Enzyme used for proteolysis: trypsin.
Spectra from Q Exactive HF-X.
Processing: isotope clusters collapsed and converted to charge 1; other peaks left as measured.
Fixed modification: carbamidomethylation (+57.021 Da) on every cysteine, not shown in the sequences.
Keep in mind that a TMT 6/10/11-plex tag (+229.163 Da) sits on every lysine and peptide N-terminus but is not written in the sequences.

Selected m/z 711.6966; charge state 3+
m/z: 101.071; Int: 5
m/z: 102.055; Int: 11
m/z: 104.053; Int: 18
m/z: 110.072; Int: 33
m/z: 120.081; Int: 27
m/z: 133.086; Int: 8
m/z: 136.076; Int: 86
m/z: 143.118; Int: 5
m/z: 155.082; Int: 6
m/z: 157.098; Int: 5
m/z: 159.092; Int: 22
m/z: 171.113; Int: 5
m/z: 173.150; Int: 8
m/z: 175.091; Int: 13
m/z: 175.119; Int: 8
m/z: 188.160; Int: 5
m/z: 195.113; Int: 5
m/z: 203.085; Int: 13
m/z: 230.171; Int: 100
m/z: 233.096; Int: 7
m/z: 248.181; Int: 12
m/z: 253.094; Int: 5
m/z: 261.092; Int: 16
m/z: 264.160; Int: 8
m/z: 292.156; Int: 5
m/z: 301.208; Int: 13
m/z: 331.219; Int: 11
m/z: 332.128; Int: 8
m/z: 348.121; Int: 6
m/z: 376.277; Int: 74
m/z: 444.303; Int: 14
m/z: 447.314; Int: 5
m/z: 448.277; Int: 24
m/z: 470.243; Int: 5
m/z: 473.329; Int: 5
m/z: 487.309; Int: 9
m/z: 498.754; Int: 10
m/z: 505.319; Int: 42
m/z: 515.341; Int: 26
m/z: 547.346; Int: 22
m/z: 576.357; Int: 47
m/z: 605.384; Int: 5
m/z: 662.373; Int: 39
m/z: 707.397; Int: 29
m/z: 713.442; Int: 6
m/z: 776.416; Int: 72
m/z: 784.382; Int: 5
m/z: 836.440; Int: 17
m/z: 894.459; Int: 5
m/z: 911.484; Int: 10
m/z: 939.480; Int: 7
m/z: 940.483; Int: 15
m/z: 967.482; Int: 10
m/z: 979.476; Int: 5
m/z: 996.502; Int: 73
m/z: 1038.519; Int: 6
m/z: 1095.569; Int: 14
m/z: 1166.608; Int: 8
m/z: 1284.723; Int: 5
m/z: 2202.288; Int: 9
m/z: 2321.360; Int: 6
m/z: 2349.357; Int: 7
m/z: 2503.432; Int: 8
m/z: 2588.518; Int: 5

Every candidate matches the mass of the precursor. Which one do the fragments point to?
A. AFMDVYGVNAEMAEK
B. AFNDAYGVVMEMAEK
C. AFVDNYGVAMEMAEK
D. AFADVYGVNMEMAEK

Best fit: C

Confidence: 0.99
Fragment assignments:
y1 +K	376.277
y2 +E	505.319
y3 +A	576.357
y4 +M	707.397
y5 +E	836.440
y6 +M	967.482
y7 +A	1038.519
b1 +A	301.208
b2 +F	448.277
b3 +V	547.346
b4 +D	662.373
b5 +N	776.416
b6 +Y	939.480
b7 +G	996.502
b8 +V	1095.569
b9 +A	1166.608
y2-H2O	487.309
b7-NH3	979.476
a6	911.484
int VA-CO	143.118
int GV	157.098
int VA	171.113
int AM-CO	175.091
int AM	203.085
int ME-CO	233.096
int ME	261.092
int AME	332.128
imm(E)	102.055
imm(M)	104.053
imm(F)	120.081
imm(Y)	136.076
cleaved tag	230.171